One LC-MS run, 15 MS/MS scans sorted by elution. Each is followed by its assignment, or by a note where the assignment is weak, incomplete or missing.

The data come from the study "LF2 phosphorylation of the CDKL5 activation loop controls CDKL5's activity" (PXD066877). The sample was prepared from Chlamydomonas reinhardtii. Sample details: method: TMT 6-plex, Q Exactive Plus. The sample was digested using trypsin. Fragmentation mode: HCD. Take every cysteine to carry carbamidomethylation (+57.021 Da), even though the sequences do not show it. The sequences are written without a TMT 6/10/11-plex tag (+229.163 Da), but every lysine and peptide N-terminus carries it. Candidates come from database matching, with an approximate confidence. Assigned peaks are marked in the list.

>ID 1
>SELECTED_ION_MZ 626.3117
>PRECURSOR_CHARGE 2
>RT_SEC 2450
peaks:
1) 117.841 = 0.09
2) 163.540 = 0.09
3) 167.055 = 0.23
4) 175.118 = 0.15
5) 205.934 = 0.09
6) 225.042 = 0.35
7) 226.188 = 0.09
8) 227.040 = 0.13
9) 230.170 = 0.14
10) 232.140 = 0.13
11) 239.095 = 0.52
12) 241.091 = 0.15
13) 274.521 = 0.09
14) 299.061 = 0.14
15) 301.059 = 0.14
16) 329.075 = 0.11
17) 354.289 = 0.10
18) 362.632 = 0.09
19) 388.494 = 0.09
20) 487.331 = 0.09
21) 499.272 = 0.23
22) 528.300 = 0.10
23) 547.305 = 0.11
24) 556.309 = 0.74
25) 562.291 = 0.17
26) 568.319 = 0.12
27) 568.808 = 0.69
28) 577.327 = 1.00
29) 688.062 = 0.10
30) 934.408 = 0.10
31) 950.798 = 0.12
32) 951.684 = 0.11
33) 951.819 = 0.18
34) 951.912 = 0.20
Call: no reliable match
Observed mass: 1250.609 Da

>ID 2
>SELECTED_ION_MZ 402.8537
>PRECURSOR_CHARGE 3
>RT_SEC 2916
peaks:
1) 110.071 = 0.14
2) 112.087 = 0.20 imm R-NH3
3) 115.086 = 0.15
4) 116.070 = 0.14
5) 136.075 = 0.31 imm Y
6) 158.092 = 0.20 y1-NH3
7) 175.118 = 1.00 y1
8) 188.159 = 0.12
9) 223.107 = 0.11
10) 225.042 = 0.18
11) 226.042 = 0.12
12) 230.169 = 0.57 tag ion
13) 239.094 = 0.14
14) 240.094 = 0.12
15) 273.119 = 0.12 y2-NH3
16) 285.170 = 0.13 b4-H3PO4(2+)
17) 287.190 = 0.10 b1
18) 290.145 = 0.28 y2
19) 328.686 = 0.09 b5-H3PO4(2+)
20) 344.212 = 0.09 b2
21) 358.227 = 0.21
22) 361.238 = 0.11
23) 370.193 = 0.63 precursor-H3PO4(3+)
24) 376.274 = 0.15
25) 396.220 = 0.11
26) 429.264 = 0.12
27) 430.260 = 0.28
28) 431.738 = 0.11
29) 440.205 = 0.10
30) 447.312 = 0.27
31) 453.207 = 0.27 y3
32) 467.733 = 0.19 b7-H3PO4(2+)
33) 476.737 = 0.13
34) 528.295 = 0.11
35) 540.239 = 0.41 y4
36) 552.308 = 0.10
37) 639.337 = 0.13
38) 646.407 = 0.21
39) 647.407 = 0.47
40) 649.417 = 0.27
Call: GGS(+79.97)RSYDR
Confidence: 0.95
Modified residues: phosphorylation on S3; Bond coverage: 6 of 7; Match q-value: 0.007; Protein's organism: Chlamydomonas reinhardtii; Observed mass: 1205.539 Da

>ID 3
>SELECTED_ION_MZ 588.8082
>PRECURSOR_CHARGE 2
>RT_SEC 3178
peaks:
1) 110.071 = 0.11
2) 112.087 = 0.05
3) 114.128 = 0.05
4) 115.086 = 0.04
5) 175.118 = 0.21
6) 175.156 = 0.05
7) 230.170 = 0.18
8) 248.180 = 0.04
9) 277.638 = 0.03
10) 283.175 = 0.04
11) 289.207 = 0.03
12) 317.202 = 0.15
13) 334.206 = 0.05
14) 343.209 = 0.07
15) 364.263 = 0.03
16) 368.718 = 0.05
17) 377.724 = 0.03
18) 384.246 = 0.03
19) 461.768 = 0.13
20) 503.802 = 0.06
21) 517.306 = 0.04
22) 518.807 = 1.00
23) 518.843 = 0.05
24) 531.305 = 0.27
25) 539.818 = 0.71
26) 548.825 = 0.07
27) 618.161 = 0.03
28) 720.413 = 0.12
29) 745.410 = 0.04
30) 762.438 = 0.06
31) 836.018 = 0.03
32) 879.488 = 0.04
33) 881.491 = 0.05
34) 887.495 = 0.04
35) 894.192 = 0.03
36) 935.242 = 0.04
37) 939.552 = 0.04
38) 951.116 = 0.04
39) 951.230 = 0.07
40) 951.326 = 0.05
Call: none found
Observed mass: 1175.602 Da

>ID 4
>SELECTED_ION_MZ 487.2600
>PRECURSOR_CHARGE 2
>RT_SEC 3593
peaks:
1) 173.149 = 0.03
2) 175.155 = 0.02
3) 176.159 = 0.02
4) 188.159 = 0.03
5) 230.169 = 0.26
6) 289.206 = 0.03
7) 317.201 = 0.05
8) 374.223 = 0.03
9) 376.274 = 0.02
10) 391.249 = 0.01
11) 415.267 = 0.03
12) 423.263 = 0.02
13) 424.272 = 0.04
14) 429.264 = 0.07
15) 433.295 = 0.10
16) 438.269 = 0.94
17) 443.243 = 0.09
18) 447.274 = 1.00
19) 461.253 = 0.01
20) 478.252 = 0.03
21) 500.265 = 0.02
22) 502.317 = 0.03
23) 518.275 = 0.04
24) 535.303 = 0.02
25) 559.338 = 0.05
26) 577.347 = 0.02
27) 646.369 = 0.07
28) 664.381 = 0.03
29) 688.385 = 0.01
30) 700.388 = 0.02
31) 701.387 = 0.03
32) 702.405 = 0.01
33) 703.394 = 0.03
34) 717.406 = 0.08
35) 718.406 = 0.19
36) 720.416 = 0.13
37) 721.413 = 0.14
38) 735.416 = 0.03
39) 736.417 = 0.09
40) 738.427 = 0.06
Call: unassigned
Observed mass: 972.505 Da

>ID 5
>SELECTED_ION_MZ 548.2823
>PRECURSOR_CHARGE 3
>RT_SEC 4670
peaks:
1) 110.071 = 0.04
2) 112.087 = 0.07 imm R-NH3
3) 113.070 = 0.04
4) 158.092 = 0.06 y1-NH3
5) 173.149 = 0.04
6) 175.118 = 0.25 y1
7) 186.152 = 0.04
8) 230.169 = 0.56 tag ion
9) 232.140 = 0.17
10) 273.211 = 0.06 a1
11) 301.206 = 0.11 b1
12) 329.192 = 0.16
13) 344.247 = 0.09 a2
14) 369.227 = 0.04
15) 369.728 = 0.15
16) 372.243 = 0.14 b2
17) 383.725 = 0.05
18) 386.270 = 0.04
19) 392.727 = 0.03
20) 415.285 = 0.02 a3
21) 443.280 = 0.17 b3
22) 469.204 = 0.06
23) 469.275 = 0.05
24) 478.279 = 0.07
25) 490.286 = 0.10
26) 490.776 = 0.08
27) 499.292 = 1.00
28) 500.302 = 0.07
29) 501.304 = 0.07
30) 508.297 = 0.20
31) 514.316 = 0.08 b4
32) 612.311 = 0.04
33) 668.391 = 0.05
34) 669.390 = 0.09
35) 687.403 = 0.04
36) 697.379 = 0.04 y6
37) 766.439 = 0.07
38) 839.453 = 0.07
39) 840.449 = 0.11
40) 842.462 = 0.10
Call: AAAAPS(+79.97)APAPAPWR
Confidence: 0.65
Observed mass: 1641.825 Da

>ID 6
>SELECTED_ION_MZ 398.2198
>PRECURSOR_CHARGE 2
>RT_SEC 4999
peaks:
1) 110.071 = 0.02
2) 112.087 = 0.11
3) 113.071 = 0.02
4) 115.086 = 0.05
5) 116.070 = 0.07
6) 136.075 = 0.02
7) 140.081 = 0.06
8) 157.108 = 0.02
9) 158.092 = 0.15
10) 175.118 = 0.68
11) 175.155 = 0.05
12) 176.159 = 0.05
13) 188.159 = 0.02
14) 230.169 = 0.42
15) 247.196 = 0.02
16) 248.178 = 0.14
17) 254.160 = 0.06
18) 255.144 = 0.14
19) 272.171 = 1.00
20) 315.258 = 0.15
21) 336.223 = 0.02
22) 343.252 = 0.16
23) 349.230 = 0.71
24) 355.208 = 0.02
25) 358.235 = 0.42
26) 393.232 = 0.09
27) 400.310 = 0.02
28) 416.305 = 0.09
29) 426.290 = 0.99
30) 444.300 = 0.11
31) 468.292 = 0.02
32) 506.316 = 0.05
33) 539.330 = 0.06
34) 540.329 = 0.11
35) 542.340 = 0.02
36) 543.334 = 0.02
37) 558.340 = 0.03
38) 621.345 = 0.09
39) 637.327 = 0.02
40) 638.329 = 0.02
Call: no peptide assigned
Observed mass: 794.425 Da

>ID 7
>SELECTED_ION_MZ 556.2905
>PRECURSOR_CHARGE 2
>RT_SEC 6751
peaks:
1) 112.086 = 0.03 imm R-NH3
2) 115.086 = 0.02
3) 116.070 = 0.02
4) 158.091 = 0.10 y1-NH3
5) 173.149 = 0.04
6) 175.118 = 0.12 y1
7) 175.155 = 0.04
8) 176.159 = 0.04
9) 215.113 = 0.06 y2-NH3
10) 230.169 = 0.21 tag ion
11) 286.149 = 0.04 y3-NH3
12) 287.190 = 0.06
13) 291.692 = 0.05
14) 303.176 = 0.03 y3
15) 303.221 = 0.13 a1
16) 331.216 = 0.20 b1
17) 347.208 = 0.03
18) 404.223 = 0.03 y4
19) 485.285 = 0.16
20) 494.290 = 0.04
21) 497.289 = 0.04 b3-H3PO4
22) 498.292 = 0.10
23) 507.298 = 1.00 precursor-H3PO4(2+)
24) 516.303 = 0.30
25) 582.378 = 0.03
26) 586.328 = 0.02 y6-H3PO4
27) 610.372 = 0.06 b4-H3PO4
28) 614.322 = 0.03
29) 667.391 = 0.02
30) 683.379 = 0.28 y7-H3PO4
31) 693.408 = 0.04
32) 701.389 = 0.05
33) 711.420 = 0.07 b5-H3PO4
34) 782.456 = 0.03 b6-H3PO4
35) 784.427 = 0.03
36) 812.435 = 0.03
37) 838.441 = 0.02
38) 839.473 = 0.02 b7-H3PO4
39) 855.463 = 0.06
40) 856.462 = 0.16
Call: TPS(+79.97)LTAGR
Confidence: 0.90
Lower-ranked matches: T(+79.97)PSLTAGR 0.05
The fragments leave the site open.
Modified residues: phosphorylation on S3; Bond coverage: 4 of 7; Protein's organism: Chlamydomonas reinhardtii; Observed mass: 1110.566 Da

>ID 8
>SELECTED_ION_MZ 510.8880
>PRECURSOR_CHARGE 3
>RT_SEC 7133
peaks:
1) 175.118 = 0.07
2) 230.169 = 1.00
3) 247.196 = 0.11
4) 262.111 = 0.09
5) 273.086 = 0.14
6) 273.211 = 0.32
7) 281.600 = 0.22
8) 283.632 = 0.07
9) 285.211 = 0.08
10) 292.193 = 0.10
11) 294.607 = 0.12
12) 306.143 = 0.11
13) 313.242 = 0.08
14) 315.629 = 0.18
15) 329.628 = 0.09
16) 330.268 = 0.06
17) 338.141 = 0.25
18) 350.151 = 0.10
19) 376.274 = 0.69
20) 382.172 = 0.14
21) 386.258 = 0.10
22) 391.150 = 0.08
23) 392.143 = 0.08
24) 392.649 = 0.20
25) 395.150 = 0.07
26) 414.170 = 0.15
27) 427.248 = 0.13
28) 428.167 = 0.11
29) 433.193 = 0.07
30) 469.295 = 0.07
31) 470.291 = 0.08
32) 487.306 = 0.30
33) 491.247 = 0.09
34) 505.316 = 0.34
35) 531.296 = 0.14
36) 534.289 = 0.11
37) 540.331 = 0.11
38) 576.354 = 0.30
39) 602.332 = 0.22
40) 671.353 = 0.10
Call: no confident match
Observed mass: 1529.642 Da

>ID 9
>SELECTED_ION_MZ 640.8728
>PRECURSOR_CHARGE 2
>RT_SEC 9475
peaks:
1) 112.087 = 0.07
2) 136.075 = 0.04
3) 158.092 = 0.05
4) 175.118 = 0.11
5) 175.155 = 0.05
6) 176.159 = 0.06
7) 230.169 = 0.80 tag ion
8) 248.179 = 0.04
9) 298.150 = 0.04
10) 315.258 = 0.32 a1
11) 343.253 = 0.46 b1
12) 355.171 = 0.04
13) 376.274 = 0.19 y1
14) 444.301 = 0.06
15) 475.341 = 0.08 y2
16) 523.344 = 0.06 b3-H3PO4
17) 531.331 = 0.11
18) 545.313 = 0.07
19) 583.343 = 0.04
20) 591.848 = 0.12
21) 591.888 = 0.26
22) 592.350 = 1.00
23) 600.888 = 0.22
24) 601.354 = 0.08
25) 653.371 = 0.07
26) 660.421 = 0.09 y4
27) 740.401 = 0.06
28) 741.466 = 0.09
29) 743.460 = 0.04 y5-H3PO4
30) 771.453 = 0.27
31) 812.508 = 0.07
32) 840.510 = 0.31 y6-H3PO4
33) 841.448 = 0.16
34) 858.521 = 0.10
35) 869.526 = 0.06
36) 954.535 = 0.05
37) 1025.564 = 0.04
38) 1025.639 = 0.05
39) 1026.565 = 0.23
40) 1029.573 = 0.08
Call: LPT(+79.97)NAVK
Confidence: 0.90
Modified residues: phosphorylation on T3; Bond coverage: 4 of 6; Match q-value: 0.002; Observed mass: 1279.731 Da

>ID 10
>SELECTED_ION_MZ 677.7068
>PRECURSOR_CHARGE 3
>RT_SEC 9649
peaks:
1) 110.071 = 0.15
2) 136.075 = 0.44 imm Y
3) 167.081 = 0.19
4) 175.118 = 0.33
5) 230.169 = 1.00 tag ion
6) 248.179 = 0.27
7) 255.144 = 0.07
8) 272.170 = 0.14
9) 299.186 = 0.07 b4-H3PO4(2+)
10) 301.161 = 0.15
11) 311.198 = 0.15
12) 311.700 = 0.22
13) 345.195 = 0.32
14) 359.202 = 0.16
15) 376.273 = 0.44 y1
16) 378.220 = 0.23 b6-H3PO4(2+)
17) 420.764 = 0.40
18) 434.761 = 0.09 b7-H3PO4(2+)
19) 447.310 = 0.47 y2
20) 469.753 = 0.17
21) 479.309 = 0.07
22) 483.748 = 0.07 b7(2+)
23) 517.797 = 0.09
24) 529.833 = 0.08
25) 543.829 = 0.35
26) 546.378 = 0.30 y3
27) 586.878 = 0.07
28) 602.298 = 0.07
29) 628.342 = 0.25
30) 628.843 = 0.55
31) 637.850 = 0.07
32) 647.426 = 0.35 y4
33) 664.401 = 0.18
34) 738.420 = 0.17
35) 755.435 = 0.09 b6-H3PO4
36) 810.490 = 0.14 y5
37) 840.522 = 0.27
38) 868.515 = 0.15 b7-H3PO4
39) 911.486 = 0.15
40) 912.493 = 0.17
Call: RAAS(+79.97)TGLPSAYTVAK
Confidence: 0.90
Lower-ranked matches: RAAST(+79.97)GLPSAYTVAK 0.05
The fragments leave the site open.
Modified residues: phosphorylation on S4; Bond coverage: 6 of 14; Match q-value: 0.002; Protein's organism: Chlamydomonas reinhardtii; Observed mass: 2030.099 Da

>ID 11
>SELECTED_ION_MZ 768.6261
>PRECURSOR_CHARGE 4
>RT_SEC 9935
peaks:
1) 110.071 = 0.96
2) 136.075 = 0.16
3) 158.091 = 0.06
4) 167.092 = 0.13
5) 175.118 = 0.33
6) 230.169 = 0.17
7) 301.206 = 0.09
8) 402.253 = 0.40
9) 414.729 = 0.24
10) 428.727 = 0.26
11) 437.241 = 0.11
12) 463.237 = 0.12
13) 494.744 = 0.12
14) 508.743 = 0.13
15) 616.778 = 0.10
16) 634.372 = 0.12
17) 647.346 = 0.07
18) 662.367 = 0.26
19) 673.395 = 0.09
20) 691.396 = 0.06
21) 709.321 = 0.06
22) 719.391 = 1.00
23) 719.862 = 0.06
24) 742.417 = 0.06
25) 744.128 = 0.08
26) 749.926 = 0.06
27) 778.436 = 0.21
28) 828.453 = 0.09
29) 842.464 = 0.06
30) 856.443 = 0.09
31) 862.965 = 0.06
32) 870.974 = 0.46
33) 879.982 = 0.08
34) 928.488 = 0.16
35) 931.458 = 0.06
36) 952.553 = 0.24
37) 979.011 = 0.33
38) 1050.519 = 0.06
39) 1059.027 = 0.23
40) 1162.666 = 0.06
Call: not identified
Observed mass: 3070.475 Da

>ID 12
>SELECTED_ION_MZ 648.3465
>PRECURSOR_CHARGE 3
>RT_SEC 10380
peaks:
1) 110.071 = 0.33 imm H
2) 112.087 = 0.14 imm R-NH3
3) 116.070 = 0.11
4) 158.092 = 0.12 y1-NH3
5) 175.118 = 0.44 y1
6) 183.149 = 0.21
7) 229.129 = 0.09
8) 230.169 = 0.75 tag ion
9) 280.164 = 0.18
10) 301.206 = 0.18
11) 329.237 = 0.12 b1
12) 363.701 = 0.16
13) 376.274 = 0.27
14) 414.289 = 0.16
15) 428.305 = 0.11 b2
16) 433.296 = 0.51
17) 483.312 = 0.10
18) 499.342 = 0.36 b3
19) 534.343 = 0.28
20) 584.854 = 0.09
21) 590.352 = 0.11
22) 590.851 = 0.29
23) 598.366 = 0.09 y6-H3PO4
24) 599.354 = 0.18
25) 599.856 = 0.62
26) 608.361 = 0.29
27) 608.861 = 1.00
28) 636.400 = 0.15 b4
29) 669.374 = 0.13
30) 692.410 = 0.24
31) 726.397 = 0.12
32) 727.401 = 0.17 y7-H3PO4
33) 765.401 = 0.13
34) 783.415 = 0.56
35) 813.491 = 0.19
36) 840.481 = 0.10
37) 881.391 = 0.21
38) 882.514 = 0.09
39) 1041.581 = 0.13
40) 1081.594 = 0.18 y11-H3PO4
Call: VVAHQPSGLEAVAS(+79.97)LR
Confidence: 0.70
Observed mass: 1942.018 Da

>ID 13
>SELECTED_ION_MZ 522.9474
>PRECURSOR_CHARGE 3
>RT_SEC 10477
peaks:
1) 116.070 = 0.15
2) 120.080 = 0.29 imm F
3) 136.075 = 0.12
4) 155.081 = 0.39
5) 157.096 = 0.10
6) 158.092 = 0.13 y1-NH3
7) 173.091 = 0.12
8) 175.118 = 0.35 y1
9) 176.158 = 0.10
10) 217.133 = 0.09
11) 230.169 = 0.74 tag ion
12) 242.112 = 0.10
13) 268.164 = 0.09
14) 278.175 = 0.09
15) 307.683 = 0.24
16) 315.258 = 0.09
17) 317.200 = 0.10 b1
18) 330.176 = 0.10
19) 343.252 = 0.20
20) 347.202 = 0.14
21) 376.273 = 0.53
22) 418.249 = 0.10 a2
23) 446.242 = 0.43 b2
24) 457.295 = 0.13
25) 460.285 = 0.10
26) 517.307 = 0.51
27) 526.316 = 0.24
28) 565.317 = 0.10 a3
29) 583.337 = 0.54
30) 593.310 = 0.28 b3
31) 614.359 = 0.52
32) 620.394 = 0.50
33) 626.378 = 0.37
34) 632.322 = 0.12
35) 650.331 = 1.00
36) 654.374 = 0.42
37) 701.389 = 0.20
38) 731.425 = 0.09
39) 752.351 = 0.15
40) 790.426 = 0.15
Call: SEFMRLQAEAR
Confidence: 0.35
Observed mass: 1565.820 Da

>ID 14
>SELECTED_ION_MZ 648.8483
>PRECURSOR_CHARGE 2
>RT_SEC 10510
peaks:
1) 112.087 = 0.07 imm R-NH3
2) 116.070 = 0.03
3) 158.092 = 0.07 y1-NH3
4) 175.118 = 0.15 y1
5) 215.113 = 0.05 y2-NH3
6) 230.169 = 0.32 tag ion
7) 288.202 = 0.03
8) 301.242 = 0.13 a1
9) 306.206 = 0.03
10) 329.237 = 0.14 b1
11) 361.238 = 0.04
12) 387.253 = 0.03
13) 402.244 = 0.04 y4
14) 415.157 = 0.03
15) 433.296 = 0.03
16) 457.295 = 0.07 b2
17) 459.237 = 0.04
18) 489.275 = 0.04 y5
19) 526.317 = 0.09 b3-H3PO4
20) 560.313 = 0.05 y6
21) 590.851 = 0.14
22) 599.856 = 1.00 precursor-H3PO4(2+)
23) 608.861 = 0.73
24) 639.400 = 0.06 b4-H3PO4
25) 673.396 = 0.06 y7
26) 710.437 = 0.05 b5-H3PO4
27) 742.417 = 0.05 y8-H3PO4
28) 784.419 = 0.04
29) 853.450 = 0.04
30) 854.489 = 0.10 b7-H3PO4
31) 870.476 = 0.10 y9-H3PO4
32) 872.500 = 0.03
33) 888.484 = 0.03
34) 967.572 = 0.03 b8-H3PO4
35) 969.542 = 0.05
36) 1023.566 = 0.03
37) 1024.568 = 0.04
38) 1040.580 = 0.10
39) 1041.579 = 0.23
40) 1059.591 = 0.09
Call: VQS(+79.97)LASGLGR
Confidence: 0.99
Modified residues: phosphorylation on S3; Bond coverage: 7 of 9; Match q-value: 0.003; Protein's organism: Chlamydomonas reinhardtii; Observed mass: 1295.682 Da

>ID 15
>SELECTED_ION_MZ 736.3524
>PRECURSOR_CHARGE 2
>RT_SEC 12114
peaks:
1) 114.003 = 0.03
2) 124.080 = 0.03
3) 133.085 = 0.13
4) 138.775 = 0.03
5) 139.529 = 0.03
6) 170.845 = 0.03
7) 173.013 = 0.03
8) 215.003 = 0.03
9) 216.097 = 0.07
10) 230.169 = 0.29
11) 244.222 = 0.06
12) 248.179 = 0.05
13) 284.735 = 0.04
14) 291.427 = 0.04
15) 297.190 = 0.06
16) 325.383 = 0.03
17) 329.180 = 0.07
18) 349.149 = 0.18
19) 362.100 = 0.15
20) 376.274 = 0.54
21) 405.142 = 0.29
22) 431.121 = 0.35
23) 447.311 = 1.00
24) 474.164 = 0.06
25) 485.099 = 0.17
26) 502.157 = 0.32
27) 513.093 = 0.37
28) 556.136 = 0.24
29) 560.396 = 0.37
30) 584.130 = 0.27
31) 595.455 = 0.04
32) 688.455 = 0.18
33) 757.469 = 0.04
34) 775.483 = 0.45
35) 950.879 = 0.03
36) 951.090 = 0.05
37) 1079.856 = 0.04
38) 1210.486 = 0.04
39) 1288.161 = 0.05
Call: none found
Observed mass: 1470.690 Da